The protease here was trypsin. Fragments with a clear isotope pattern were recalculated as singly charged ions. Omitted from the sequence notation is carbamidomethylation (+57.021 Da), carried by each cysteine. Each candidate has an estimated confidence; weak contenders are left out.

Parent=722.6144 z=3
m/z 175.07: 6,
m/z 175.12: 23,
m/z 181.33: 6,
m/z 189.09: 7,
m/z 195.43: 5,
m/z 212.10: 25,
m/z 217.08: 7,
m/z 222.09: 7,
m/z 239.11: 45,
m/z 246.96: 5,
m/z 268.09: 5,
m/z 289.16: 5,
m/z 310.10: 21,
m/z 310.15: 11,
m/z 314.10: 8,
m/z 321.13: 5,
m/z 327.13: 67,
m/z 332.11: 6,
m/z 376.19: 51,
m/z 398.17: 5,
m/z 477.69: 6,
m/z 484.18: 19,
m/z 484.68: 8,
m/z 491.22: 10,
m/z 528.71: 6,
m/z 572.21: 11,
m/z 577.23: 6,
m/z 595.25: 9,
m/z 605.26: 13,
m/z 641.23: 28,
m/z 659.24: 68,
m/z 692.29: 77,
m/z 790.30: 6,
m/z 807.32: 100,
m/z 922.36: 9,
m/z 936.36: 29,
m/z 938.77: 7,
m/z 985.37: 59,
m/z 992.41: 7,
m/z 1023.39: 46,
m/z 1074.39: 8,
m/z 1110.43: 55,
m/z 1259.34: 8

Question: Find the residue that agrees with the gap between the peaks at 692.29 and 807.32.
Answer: The distance between the peaks is 115.03, which fits the residue mass of aspartate (D), 115.03.

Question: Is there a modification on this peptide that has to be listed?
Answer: The answer is yes: oxidation on M4.

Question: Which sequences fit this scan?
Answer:
1. THAM(+15.99)DSPNDASSEDSNDSNR (0.99)

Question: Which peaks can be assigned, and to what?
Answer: int(SS) 175.07; y1 175.12; int(SE-CO) 189.09; int(PN) 212.10; int(SE) 217.08; b2 239.11; y2 289.16; b3 310.15; int(PND) 327.13; y3 376.19; int(PNDA) 398.17; b9-H2O(2+) 484.18; b9-NH3(2+) 484.68; y4 491.22; b10(2+) 528.71; b5 572.21; b6-CH4SO 595.25; y5 605.26; b6-H2O 641.23; b6 659.24; y6 692.29; y7-NH3 790.30; y7 807.32; y8 936.36; b9 985.37; b10-CH4SO 992.41; y9 1023.39; y10 1110.43